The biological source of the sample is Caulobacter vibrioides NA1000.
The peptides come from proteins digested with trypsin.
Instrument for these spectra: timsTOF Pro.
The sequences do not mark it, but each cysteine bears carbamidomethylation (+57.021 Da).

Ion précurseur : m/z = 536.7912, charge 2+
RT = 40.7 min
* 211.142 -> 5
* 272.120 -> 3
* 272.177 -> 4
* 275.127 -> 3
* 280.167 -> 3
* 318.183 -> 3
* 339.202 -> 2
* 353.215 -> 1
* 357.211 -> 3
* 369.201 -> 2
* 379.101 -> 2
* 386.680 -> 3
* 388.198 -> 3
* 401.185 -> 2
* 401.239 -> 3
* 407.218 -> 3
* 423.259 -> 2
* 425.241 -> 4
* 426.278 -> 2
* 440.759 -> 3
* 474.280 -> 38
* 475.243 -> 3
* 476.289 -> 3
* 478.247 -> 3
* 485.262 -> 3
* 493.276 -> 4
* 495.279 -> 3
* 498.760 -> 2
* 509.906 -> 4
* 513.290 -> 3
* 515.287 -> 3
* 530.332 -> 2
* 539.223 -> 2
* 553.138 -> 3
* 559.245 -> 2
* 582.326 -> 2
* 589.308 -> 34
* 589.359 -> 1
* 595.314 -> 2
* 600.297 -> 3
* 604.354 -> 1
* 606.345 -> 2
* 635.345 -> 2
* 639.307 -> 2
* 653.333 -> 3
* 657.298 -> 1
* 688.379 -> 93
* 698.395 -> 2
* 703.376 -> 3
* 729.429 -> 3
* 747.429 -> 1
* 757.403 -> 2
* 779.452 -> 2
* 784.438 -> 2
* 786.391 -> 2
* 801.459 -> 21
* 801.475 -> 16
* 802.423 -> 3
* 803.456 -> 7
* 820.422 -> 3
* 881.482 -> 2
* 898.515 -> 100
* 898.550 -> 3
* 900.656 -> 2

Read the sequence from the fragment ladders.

Precursor: m/z 536.7912; charge: 2+; neutral mass: 1071.568 Da.

Reading from the C-terminal end, the y series starts at water plus a proton (19.018):
y? 474.280: +455.262 = a stretch that the mass alone does not identify
y? 589.308: +115.028 = D
y? 688.379: +99.071 = V
y? 801.459: +113.080 = L/I
y? 898.515: +97.056 = P
From the last y ion up to MH+: 174.06 = a mass that would fit S + S

Result: <gap 174.06>PLVD<gap 455.262>, incomplete where a mass is shown. Any L could be I.

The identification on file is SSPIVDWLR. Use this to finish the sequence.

174.06 Da is SS, whose residues add up to 174.064.
455.262 Da is WLR, whose residues add up to 455.264.
Total: 1071.571 Da calculated, 1071.568 Da from the precursor.

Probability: 99%
Matched peaks: internal PI = 211.14, b3 = 272.12, y6++ = 401.24, internal PIVD = 425.24, y7-H2O++ = 440.76, y3 = 474.28, y8++ = 493.28, y4 = 589.31, y5 = 688.38, y6-NH3 = 784.44, y6 = 801.46, y7-NH3 = 881.48, y7 = 898.52